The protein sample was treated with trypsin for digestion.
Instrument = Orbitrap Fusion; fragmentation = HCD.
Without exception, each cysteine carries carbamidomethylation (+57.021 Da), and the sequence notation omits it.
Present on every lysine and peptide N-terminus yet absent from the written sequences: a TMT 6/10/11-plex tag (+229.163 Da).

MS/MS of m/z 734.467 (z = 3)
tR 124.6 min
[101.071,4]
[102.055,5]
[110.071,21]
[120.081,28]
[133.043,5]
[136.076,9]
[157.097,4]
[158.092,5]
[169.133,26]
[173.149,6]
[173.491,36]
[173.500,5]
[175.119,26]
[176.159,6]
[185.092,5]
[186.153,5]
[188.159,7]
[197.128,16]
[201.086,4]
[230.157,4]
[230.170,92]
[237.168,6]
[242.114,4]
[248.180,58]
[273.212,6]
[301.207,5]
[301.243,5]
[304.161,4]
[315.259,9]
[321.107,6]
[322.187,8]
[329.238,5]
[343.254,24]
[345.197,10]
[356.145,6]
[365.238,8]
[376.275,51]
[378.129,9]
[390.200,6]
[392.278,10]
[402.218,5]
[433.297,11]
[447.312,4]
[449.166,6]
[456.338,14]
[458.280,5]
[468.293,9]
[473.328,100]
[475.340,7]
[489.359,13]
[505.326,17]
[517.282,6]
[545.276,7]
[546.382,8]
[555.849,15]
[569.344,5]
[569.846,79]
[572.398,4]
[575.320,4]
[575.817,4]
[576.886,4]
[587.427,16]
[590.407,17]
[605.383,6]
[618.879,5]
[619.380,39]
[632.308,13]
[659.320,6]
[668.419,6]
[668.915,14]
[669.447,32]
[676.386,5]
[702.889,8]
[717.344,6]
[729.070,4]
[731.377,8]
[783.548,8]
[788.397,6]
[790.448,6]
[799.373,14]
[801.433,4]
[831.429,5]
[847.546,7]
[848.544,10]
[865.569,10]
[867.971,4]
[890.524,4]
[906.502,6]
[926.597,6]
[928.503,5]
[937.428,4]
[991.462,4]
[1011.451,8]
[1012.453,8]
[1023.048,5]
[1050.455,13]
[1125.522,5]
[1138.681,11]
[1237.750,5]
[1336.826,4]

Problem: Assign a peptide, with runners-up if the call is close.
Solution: KPVPEEVVPVPVPK (confidence 99%)

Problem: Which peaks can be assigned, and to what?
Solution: 376.275: y(1), 473.328: y(2), 237.168: y(2)^2+, 572.398: y(3), 669.447: y(4), 865.569: y(6), 587.427: b(1), 783.548: b(3), 392.278: b(3)^2+, 505.326: b(5)^2+, 1138.681: b(6), 569.846: b(6)^2+, 1237.750: b(7), 619.380: b(7)^2+, 1336.826: b(8), 668.915: b(8)^2+, 848.544: y(6)-NH3, 356.145: int. PEE, 102.055: immonium E, 230.170: cleaved tag

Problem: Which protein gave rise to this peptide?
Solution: Titin (A0A480SN35), residues 4763 to 4776.

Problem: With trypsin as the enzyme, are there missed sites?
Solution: No.

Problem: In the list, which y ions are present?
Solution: y1, y2, y3, y4 and y6.